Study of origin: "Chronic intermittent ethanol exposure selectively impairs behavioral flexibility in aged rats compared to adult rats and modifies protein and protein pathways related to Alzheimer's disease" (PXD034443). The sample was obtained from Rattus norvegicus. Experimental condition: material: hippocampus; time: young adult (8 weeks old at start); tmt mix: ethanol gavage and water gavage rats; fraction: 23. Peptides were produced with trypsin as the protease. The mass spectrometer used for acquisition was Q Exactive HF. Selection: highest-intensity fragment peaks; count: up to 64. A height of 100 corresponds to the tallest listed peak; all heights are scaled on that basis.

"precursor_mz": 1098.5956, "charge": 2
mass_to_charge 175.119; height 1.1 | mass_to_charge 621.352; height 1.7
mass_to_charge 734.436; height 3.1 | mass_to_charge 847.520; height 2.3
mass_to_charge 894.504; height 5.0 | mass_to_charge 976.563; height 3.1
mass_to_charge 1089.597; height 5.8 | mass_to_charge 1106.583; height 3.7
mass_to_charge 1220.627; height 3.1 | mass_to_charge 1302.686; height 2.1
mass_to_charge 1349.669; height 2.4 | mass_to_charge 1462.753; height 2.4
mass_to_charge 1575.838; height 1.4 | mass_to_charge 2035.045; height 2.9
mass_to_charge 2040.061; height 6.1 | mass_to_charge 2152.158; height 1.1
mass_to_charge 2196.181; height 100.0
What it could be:
1) (+304.21)-GTSALLENPDTGSVYVLR	highly likely
PTMs: a TMTpro tag on the N-terminus; Molecular formula: C90[13C]7H159N23[15N]2O32; Error: +0.4 ppm; Matched intensity: 93%; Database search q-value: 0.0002; Protein's organism: Rattus norvegicus; Precursor neutral mass: 2195.177 Da
Peak annotations: y1 = 175.12 | y8 = 894.50 | y10 = 1106.58 | y11 = 1220.63 | y12 = 1349.67 | y13 = 1462.75 | y14 = 1575.84 | b4 = 621.35 | b5 = 734.44 | b6 = 847.52 | b7 = 976.56 | b10 = 1302.69 | prec-18^2+ = 1089.60 | prec = 2196.18